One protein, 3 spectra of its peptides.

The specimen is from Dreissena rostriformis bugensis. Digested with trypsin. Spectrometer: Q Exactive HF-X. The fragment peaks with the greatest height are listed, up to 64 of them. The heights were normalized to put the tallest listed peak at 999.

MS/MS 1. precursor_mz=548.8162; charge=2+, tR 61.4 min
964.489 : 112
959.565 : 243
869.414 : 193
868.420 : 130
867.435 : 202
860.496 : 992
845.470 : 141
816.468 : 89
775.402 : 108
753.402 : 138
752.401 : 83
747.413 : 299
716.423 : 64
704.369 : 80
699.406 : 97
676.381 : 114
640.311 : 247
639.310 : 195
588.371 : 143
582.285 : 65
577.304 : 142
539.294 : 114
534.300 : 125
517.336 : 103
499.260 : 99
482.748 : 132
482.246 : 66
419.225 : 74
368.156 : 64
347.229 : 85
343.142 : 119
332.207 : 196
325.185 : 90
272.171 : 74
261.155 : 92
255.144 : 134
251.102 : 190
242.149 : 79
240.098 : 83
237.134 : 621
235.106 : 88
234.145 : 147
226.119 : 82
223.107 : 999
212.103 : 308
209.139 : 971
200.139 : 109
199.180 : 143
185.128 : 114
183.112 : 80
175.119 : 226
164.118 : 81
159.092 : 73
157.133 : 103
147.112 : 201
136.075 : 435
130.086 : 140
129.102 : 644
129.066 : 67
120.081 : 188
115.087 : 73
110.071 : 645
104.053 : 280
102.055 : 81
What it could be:
* HVIAVGFTPR (99%)
Peak identities: y1 175.119 | y2 272.171 | y5 577.304 | y6 676.381 | y7 747.413 | y8 860.496 | y9 959.565 | b2 237.134 | y2-NH3 255.144 | b3-H2O 332.207 | a2 209.139 | immonium H 110.071 | immonium F 120.081
Further peaks fit a co-eluting peptide: MPNIGYGTNK (2+, m/z 547.77): y1 147.112 | y2 261.155 | b3 343.142 | y4 419.225 | y5 582.285 | y6 639.310

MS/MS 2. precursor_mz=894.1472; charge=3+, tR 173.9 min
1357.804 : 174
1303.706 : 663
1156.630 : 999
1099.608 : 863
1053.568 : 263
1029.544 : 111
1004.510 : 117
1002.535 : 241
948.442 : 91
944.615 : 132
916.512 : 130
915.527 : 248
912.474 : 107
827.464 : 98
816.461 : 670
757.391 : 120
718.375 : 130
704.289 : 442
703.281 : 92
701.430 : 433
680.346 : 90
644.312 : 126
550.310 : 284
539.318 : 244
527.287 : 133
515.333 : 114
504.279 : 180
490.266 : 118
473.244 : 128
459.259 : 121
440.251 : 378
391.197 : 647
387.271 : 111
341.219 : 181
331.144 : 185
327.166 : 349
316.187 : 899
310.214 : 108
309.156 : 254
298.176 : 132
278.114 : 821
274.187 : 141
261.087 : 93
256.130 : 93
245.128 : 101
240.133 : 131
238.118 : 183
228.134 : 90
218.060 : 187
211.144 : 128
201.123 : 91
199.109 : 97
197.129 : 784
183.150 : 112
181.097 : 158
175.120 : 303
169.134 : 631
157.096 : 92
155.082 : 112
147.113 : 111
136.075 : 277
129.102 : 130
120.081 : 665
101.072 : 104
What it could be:
* YNLIVSTFAGPTIFGPSVDSVQLVR (99%)
Peak identities: y1 175.120 | y2 274.187 | y3 387.271 | y4 515.333 | y6 701.430 | y7 816.461 | y8 915.527 | y10 1099.608 | y10++ 550.310 | y11 1156.630 | y12 1303.706 | b2 278.114 | b3 391.197 | b4 504.279 | b2-NH3 261.087 | GP internal 155.082 | PT-H2O internal 181.097 | PT internal 199.109 | NL internal 228.134 | GPT-H2O internal 238.118 | GPT internal 256.130 | AGPT internal 327.166 | NLI internal 341.219 | PTIF internal 459.259 | immonium Q 101.072 | immonium F 120.081 | immonium Y 136.075

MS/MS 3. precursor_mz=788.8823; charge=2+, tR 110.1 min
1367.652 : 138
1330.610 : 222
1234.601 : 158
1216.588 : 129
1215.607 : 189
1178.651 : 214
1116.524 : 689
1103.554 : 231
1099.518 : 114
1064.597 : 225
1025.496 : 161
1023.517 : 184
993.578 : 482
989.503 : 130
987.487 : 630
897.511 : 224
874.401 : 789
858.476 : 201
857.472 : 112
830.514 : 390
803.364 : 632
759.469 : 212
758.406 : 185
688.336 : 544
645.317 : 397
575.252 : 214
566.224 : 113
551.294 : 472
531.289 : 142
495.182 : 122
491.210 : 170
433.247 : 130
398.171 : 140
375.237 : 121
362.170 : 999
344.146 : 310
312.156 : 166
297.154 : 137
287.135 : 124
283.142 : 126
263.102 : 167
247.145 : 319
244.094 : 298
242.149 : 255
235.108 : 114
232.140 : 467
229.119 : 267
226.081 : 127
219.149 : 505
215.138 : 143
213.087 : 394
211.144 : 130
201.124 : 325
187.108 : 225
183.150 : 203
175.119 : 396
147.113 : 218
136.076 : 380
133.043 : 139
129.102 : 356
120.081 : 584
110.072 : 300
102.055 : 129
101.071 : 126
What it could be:
* VFDVELADLNNDGR (99%)
Peak identities: y1 175.119 | y2 232.140 | y5 575.252 | y6 688.336 | y7 803.364 | y8 874.401 | y9 987.487 | y10 1116.524 | y11 1215.607 | y12 1330.610 | b2 247.145 | b3 362.170 | b10-NH3 1099.518 | a2 219.149 | VE-CO internal 201.124 | VE internal 229.119 | FD-CO internal 235.108 | FD internal 263.102 | DVE internal 344.146 | FDVE internal 491.210 | immonium E 102.055 | immonium F 120.081

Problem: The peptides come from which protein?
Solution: VCBS repeat-containing protein (DPMN_006449, A0A9D4RVD8, Dreissena polymorpha).

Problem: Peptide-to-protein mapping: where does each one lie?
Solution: YNLIVSTFAGPTIFGPSVDSVQLVR (53-77), VFDVELADLNNDGR (279-292), HVIAVGFTPR (323-332).

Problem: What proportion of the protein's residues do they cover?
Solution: 11% coverage, from 49 of 440 residues.